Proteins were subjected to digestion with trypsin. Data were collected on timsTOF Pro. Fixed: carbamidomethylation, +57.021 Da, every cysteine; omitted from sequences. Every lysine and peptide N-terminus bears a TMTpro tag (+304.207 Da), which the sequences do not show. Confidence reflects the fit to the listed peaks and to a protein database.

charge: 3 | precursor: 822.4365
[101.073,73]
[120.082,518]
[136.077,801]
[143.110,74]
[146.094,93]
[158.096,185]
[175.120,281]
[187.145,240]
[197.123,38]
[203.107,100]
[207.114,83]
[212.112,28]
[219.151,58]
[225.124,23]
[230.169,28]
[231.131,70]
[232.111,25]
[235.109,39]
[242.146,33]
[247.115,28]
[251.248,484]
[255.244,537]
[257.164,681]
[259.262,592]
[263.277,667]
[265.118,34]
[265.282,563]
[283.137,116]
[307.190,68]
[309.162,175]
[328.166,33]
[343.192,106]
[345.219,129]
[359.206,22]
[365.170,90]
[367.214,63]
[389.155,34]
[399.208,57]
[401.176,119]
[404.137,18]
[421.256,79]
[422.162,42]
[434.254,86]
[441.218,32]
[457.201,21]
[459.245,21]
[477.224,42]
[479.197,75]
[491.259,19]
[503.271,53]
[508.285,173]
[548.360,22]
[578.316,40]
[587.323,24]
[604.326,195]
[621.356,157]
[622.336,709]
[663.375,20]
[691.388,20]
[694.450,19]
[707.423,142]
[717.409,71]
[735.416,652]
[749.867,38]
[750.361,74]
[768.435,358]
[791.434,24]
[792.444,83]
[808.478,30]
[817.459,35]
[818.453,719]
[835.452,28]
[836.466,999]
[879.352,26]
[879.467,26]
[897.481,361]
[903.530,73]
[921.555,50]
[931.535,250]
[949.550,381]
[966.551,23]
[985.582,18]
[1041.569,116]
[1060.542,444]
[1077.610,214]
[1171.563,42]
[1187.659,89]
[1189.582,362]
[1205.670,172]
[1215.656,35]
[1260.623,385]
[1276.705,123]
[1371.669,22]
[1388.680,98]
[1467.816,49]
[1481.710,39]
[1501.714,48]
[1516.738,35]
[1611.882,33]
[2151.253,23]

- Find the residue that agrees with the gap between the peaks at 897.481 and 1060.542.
  Spacing 163.061 -> tyrosine (Y), residue mass 163.063.

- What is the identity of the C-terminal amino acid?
  It is arginine (R).

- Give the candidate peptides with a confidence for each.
  ESTITLQQAEYEFLSFVR
Assignment confidence: 99%

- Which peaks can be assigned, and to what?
  836.466 = b5, 136.077 = imm(Y), 818.453 = b5-H2O, 622.336 = b3, 257.164 = y2-NH3, 735.416 = b4, 120.082 = imm(F), 1060.542 = y8, 1260.623 = y10, 949.550 = b6, 1189.582 = y9, 897.481 = y7, 768.435 = y6, 175.120 = y1, 931.535 = b6-H2O, 1077.610 = b7, 604.326 = b3-H2O, 508.285 = y4, 1205.670 = b8, 707.423 = a4, 1276.705 = b9, 1388.680 = y11, 1187.659 = b8-H2O, 434.254 = b1, 207.114 = SF-CO internal, 421.256 = y3, 750.361 = y12-NH3++, 717.409 = b4-H2O, 503.271 = b2-H2O, 921.555 = a6, 1171.563 = y9-H2O, 235.109 = SF internal, 749.867 = y12-H2O++, 1516.738 = y12, 879.467 = y7-H2O, 1371.669 = y11-NH3, 457.201 = QQAE internal, 491.259 = y4-NH3

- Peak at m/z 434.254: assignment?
  The annotation at m/z 434.254 is b1, which stands for the first residue (E), charge 1+.

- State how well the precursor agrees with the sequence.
  Computed m/z 822.4343, giving +2.7 ppm error.

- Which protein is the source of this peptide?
  Oligoribonuclease, mitochondrial (Rexo2, G3I230), residues 112 to 129.

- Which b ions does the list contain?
  b1, b3, b4, b5, b6, b7, b8 and b9.